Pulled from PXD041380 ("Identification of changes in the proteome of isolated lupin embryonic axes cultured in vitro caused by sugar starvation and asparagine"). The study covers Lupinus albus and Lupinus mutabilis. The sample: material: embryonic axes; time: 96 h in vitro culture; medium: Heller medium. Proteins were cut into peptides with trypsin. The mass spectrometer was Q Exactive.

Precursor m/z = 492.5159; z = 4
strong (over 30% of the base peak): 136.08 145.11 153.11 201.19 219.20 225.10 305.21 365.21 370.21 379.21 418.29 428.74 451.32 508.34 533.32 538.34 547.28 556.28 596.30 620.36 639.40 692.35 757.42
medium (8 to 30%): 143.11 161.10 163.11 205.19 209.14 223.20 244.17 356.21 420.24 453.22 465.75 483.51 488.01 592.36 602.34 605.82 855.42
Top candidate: (itraq8)-LDSHVYGDHTSK(itraq8), probability 99%
Formula: C72[13C]14H135N23[15N]2O27
Monoisotopic mass: 1966.0370 Da
Explained intensity: 62%
Backbone bonds with an ion: 9 of 11
Protein match: Lipoxygenase (Lalb_Chr22g0351931, A0A6A4NE44)
Protein positions: 392-403
Labelled peaks:
136.08: imm. Y
305.21: tag ion
370.21: b4-H2O++
379.21: b4++
418.29: b1
428.74: b5++
451.32: y1
465.75: y6-H2O++
488.01: precursor-H2O++++
533.32: b2
538.34: y2
547.28: y7-H2O++
556.28: y7++
592.36: a3
596.30: b8++
602.34: b3-H2O
605.82: y8++
620.36: b3
639.40: y3
757.42: b4